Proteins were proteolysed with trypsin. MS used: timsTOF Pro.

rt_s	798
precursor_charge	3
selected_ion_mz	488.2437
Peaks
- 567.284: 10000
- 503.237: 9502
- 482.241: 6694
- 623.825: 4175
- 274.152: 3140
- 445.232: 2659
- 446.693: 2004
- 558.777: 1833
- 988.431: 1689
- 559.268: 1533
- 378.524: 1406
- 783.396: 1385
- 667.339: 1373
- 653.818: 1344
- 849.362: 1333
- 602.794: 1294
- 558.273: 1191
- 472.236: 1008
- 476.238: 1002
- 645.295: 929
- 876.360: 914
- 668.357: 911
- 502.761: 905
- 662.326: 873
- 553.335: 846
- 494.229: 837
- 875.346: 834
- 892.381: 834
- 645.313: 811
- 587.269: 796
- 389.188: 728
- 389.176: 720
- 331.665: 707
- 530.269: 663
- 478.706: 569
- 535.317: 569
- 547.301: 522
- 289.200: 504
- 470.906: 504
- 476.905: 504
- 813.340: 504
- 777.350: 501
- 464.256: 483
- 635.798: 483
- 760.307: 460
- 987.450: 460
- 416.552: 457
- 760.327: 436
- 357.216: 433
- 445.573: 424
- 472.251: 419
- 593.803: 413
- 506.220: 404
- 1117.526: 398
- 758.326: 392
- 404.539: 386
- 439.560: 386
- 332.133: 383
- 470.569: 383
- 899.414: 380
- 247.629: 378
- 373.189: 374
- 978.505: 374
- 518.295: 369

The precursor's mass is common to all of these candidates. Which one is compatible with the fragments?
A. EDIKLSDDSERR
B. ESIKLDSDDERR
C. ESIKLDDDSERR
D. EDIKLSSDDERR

Choice C (ESIKLDDDSERR). b and y ions matched to peaks: 7 for A, 8 for B, 12 for C and 3 for D.

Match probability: 99%
Peak annotations: [(567.284, "y9++"), (503.237, "y8++"), (482.241, "parent-H2O+++"), (623.825, "y10++"), (274.152, "y4++"), (445.232, "y11+++"), (446.693, "y7++"), (558.777, "y9-NH3++"), (988.431, "y8-NH3"), (378.524, "y9+++"), (783.396, "b7-H2O"), (667.339, "y11++"), (558.273, "y9-H2O++"), (645.295, "y5-NH3"), (668.357, "b6-H2O"), (662.326, "y5"), (553.335, "b5-H2O"), (494.229, "y8-H2O++"), (875.346, "y7-NH3"), (892.381, "y7"), (389.176, "y6++"), (331.665, "y5++"), (530.269, "y4-NH3"), (547.301, "y4"), (777.350, "y6"), (635.798, "b11-H2O++"), (987.450, "y8-H2O"), (760.327, "y6-NH3"), (357.216, "internal KLD"), (899.414, "b8-NH3")]